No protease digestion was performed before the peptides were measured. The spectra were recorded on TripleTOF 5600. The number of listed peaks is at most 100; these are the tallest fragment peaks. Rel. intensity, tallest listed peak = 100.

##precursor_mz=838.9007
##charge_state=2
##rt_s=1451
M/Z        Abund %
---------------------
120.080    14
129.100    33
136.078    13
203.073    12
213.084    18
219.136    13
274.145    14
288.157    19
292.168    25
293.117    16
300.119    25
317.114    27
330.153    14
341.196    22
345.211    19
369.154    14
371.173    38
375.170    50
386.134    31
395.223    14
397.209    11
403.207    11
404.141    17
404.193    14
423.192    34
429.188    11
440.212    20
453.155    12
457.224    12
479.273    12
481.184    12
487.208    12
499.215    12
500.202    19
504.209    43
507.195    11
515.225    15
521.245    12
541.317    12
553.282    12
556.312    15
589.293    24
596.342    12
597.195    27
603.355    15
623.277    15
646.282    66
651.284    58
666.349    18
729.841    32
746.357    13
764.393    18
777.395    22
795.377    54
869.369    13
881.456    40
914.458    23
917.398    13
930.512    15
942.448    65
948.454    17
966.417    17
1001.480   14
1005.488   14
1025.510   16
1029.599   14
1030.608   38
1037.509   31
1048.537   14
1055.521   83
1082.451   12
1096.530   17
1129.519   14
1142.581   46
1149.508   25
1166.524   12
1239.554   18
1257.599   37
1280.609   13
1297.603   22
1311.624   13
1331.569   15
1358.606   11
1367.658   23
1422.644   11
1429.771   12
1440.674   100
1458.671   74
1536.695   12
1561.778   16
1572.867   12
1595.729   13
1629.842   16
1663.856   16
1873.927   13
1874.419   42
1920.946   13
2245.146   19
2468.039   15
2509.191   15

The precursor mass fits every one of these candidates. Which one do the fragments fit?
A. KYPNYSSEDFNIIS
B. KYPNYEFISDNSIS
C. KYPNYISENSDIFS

B (KYPNYEFISDNSIS).

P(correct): 0.99
Fragment matches:
b12-H2O+: 1440.67
b8+: 1055.52
b12+: 1458.67
b7+: 942.45
PNYEF internal: 651.28
b6+: 795.38
YPN internal: 375.17
b9+: 1142.58
PNYE internal: 504.21
b10+: 1257.60
b12++: 729.84
b8-H2O+: 1037.51
SDN internal: 317.11
b2+: 292.17
a7+: 914.46
y12-H2O+: 1367.66
y3-H2O+: 288.16
SDNS internal: 404.14
imm F: 120.08
y2+: 219.14
imm Y: 136.08